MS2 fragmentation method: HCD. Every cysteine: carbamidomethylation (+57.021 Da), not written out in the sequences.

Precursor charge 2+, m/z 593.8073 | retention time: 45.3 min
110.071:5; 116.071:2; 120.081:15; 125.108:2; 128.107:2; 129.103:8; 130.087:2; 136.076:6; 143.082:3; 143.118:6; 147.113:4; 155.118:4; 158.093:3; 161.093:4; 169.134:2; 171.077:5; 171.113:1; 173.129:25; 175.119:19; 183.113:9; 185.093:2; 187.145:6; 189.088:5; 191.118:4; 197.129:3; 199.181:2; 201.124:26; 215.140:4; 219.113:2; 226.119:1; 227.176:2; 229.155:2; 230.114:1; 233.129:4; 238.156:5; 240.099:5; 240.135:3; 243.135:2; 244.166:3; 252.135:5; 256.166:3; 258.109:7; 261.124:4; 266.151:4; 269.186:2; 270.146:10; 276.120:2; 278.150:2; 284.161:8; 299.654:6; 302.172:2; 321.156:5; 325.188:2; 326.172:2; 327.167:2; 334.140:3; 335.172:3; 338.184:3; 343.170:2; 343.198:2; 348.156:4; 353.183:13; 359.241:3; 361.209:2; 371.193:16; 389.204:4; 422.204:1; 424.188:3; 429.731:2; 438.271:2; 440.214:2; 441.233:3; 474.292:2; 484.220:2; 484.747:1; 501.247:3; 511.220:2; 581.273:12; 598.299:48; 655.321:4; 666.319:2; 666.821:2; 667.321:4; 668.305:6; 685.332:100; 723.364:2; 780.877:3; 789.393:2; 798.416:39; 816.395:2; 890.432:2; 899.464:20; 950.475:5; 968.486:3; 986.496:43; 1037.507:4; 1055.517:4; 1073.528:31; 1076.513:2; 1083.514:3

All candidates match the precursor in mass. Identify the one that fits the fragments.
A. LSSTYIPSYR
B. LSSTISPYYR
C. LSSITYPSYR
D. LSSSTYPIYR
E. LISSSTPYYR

Pick B, LSSTISPYYR. Count the b and y ions that match: 8 for A, 12 for B, 8 for C, 6 for D and 6 for E.

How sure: 99%
Marked peaks:
mz,ion
685.332,y(5)
598.299,y(4)
986.496,y(8)
798.416,y(6)
1073.528,y(9)
201.124,b(2)
173.129,a(2)
899.464,y(7)
175.119,y(1)
371.193,b(4)-H2O
581.273,y(4)-NH3
270.146,b(3)-H2O
183.113,b(2)-H2O
284.161,internal STI-H2O
258.109,internal SST-H2O
668.305,y(5)-NH3
187.145,internal TI-CO
136.076,imm(Y)
321.156,y(2)-NH3
189.088,internal ST
171.077,internal ST-H2O
667.321,y(5)-H2O
233.129,internal PY-CO
215.140,internal TI
389.204,b(4)
261.124,internal PY
1055.517,y(9)-H2O
161.093,internal ST-CO
348.156,internal SPY
338.184,y(2)
501.247,y(3)
441.233,y(7)-H2O^2+
158.093,y(1)-NH3
968.486,y(8)-H2O
197.129,internal TI-H2O
424.188,internal PYY
484.220,y(3)-NH3
185.093,internal SP
302.172,internal STI
276.120,internal SST
343.170,y(5)^2+
361.209,a(4)
511.220,internal SPYY
484.747,y(8)-H2O^2+